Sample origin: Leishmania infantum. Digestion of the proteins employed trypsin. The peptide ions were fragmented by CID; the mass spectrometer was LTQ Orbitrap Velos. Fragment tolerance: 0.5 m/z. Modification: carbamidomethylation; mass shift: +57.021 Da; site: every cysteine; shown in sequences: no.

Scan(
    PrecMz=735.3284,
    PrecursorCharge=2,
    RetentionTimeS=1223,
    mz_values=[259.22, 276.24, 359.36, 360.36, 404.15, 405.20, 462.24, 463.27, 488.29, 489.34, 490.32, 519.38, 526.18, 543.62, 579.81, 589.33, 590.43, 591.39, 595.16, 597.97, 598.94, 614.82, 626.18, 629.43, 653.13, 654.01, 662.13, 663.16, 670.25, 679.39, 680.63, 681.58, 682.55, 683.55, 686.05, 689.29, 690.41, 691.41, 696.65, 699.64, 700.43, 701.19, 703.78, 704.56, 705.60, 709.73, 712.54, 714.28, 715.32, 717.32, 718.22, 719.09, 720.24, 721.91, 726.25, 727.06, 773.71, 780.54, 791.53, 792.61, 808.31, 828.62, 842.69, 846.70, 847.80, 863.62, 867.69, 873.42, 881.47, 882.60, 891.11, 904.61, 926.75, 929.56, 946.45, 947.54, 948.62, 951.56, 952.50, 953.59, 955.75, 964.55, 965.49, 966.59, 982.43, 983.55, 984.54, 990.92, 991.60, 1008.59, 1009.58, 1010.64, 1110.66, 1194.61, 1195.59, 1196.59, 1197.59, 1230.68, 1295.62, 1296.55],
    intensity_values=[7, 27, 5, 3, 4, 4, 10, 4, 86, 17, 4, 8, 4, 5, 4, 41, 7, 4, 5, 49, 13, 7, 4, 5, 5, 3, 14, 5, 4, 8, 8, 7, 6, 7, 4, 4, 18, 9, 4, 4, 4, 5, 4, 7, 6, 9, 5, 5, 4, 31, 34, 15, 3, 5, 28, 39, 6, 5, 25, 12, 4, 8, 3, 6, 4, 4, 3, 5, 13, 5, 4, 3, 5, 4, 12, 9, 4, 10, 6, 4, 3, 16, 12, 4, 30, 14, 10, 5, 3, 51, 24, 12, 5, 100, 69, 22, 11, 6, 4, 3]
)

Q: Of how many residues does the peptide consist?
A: It contains 12 residues.

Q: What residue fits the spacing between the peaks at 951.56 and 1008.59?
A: The difference is 57.03, which corresponds to glycine (G), residue mass 57.02.

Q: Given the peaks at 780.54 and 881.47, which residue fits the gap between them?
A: gap=100.93; residue=threonine (T); residue mass=101.05

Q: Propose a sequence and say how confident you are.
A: FQWGCTTTPTDR (very high, 99%)

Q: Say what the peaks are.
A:
  259.22 b2-NH3
  276.24 b2
  462.24 b3
  463.27 b3 13C
  488.29 y4
  489.34 y4 13C
  519.38 b4
  589.33 y5
  590.43 y5 13C
  597.97 y10²⁺
  679.39 b5
  690.41 y6
  691.41 y6 13C
  726.25 precursor-H2O²⁺
  780.54 b6
  791.53 y7
  792.61 y7 13C
  881.47 b7
  882.60 b7 13C
  951.56 y8
  952.50 y8 13C
  964.55 b8-H2O
  982.43 b8
  983.55 b8 13C
  1008.59 y9
  1009.58 y9 13C
  1194.61 y10
  1195.59 y10 13C
  1295.62 b11
  1296.55 b11 13C

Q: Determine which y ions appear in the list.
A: y4, y5, y6, y7, y8, y9 and y10.